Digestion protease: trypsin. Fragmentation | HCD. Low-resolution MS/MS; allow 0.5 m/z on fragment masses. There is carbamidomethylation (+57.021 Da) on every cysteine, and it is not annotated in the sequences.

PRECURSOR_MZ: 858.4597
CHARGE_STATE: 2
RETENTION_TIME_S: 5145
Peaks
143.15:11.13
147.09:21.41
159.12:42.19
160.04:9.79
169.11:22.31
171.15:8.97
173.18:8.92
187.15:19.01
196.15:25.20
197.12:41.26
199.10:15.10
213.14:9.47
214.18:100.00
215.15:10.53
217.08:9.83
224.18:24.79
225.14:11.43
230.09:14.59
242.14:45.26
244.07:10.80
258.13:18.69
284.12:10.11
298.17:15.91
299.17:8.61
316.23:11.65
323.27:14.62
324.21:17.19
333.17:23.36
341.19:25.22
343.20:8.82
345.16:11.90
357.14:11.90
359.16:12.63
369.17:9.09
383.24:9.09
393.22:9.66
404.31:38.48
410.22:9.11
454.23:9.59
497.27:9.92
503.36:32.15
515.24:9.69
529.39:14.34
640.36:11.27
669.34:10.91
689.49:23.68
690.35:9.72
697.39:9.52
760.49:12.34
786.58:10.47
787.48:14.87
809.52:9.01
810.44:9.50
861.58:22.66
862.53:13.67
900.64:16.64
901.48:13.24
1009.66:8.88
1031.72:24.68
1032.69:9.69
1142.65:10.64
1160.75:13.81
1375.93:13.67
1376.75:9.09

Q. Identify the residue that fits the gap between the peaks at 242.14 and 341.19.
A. They sit 99.05 apart, and that matches valine (V) (residue mass 99.07).

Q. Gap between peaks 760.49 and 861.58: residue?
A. With a residue mass of 101.05, threonine (T) matches the gap of 101.09.

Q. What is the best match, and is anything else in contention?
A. QIVSEQGITAWVAWK (prob. 99%)

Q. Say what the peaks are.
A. 147.09: y(1), 333.17: y(2), 404.31: y(3), 503.36: y(4), 689.49: y(5), 760.49: y(6), 861.58: y(7), 1031.72: y(9), 1375.93: y(12), 242.14: b(2), 341.19: b(3), 316.23: y(2)-NH3, 1142.65: y(10)-NH3, 224.18: b(2)-H2O, 323.27: b(3)-H2O, 324.21: b(3)-NH3, 410.22: b(4)-H2O, 1009.66: b(10)-H2O, 214.18: a(2), 529.39: a(5), 159.12: imm. W, 690.35: y(5)+i, 862.53: y(7)+i, 1032.69: y(9)+i, 1376.75: y(12)+i

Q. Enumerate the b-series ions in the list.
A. b2 and b3.

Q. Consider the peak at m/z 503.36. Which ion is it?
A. m/z: 503.36 | Ion: y(4) | Description: the last 4 residues (VAWK), charge 1+